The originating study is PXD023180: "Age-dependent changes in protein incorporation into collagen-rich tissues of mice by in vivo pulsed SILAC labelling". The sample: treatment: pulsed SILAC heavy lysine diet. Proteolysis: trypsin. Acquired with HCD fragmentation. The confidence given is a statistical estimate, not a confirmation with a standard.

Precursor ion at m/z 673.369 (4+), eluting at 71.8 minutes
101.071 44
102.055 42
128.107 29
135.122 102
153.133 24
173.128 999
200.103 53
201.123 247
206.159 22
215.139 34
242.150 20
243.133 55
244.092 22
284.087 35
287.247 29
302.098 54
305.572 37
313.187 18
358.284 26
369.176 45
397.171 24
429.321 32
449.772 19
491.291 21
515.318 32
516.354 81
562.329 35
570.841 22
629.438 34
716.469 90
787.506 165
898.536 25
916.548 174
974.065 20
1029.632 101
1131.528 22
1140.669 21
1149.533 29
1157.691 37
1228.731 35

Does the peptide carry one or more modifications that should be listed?
Yes, modified as follows: a heavy SILAC label on K10, a heavy SILAC label on K24 and a heavy SILAC label on K25.

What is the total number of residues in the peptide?
25 amino acid residues.

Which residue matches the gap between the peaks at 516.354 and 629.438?
Gap 113.084: leucine or isoleucine (L/I), residue mass 113.084.

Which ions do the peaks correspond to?
153.133 -> y1, 287.247 -> y2, 358.284 -> y3, 429.321 -> y4, 516.354 -> y5, 629.438 -> y6, 716.469 -> y7, 787.506 -> y8, 916.548 -> y9, 1029.632 -> y10, 515.318 -> y10(2+), 1157.691 -> y11, 1228.731 -> y12, 974.065 -> y18(2+), 201.123 -> b2, 135.122 -> y1-18, 898.536 -> y9-18, 449.772 -> y9-18(2+), 1140.669 -> y11-17, 570.841 -> y11-17(2+), 369.176 -> b4-18, 173.128 -> a2, 200.103 -> internal-AQ, 206.159 -> internal-AK[Label:13C(6)], 215.139 -> internal-LE-28, 242.150 -> internal-QI, 243.133 -> internal-LE, 244.092 -> internal-DQ, 284.087 -> internal-EGD-18, 302.098 -> internal-EGD, 313.187 -> internal-QIA, 491.291 -> internal-LK[Label:13C(6)]DQ, 101.071 -> immonium Q, 102.055 -> immonium E

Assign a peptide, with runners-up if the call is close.
1. SLEGDLEDLK[Label:13C(6)]DQIAQLEASLSAAK[Label:13C(6)]K[Label:13C(6)] [99%]

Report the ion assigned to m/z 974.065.
m/z 974.065 corresponds to y18(2+), i.e. the last 18 residues (DLKDQIAQLEASLSAAKK), charge 2+.